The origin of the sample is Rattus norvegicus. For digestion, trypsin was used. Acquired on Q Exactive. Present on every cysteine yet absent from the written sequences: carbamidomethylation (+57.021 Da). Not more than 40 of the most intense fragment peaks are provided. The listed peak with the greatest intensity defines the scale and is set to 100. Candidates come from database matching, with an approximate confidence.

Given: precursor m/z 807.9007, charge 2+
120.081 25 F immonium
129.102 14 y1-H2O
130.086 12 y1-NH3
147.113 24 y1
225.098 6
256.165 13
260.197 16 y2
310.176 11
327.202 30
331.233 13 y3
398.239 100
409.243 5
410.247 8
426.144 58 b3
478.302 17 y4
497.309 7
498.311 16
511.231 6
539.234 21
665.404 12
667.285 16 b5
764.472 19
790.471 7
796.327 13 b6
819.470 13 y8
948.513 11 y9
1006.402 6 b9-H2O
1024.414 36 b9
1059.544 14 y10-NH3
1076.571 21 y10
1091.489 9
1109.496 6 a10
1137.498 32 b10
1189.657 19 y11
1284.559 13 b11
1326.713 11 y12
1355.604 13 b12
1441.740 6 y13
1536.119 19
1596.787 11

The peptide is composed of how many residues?
Peptide length = 14 residues.

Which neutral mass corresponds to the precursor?
Mass (neutral) 1613.787 Da, computed as (m/z − 1.00728) × 2.

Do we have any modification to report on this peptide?
Yes. Modification list: acetylation on the N-terminus.

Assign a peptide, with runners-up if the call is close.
{"[+42.0106]-MDHLQEGNGIFALK": "99%"}